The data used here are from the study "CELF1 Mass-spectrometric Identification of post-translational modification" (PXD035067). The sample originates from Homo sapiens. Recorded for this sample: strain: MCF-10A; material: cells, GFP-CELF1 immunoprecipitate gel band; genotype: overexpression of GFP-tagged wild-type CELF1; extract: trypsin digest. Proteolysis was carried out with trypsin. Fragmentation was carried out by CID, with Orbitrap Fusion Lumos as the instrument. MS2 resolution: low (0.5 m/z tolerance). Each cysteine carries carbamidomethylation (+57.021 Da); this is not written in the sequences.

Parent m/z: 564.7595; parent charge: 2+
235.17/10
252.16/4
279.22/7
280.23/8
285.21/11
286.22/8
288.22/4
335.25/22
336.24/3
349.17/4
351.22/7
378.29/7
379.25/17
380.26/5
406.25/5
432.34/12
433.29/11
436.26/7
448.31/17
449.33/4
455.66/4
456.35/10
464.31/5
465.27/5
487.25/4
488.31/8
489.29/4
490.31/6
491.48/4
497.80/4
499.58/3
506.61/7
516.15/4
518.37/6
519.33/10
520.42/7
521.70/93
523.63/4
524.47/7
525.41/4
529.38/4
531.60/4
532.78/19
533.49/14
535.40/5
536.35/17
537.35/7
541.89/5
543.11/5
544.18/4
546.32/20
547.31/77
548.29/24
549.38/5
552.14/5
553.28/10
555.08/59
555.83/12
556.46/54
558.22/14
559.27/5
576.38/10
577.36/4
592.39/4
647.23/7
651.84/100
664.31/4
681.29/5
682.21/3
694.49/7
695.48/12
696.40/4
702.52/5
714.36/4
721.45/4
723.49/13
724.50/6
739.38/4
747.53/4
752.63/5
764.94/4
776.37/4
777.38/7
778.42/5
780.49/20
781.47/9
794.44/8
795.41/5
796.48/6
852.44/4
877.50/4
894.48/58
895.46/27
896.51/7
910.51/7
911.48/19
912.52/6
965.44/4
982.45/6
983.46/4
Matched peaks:
b2: 235.17
y3: 335.25
b3: 349.17
a4: 378.29
b4: 406.25
y4: 448.31
y4 iso1: 449.33
y9(2+): 521.70
b5: 553.28
y5: 576.38
y5 iso1: 577.36
b6-17: 664.31
b6: 681.29
y6: 723.49
y6 iso1: 724.50
b7-18: 776.37
b7-17: 777.38
b7-17 iso1: 778.42
y7: 780.49
y7 iso1: 781.47
b7: 794.44
b7 iso1: 795.41
y8-17: 877.50
y8: 894.48
y8 iso1: 895.46
b9-17: 965.44
b9: 982.45
b9 iso1: 983.46
Proposed sequence: SM[Oxidation]NGFQIGMK
Estimated probability: 99%
Error: -5.2 ppm
Matched intensity: 32%
Backbone bonds with an ion: 8 of 9
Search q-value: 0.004
From protein: CUGBP Elav-like family member 1 (CELF1, Q92879)
Taxon: Homo sapiens
Cleavage: one end was not made by the enzyme
Order not shown by the fragments: G8-M9